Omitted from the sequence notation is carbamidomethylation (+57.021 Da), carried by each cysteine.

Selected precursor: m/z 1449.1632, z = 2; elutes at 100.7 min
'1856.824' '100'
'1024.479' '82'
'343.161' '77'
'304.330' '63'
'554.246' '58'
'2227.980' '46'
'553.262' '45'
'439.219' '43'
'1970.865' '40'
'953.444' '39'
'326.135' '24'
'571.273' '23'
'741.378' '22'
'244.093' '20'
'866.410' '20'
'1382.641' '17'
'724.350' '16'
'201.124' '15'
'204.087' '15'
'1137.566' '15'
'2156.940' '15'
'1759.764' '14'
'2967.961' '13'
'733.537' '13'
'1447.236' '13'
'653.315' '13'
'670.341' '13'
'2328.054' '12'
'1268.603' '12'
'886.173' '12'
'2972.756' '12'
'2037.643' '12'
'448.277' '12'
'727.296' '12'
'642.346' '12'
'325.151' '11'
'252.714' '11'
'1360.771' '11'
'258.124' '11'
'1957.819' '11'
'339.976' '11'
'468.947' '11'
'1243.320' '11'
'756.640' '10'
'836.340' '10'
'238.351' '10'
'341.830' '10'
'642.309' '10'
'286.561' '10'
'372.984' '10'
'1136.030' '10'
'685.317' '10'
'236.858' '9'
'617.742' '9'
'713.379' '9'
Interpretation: QDVLDVAWNPFDDNMIASSSEDTTVK
Confidence: near certain, 99%
Runners-up: nothing close
Modified residues: none; Molecular formula: C124H189N31O47S; Backbone bonds with an ion: 15 of 25; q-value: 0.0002; Neutral mass: 2896.312 Da
Peaks accounted for:
'1856.824' '100' [y17]
'1024.479' '82' [y10]
'343.161' '77' [b3]
'304.330' '63' [unknown]
'554.246' '58' [b5-NH3]
'2227.980' '46' [y20]
'553.262' '45' [b5-H2O]
'439.219' '43' [b4-NH3]
'1970.865' '40' [y18]
'953.444' '39' [y9]
'326.135' '24' [b3-NH3]
'571.273' '23' [b5]
'741.378' '22' [b7]
'244.093' '20' [b2]
'866.410' '20' [y8]
'1382.641' '17' [y13]
'724.350' '16' [b7-NH3]
'201.124' '15' [internal TV]
'204.087' '15' [unknown]
'1137.566' '15' [y11]
'2156.940' '15' [y19]
'1759.764' '14' [y16]
'2967.961' '13' [unknown]
'733.537' '13' [unknown]
'1447.236' '13' [unknown]
'653.315' '13' [b6-NH3]
'670.341' '13' [b6]
'2328.054' '12' [unknown]
'1268.603' '12' [y12]
'886.173' '12' [unknown]
'2972.756' '12' [unknown]
'2037.643' '12' [unknown]
'448.277' '12' [y4]
'727.296' '12' [unknown]
'642.346' '12' [a6]
'325.151' '11' [b3-H2O]
'252.714' '11' [unknown]
'1360.771' '11' [unknown]
'258.124' '11' [internal AW]
'1957.819' '11' [unknown]
'339.976' '11' [unknown]
'468.947' '11' [unknown]
'1243.320' '11' [unknown]
'756.640' '10' [unknown]
'836.340' '10' [unknown]
'238.351' '10' [unknown]
'341.830' '10' [unknown]
'642.309' '10' [unknown]
'286.561' '10' [unknown]
'372.984' '10' [unknown]
'1136.030' '10' [unknown]
'685.317' '10' [unknown]
'236.858' '9' [unknown]
'617.742' '9' [unknown]
'713.379' '9' [a7]

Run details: The digest was prepared with trypsin. Instrument: Q Exactive.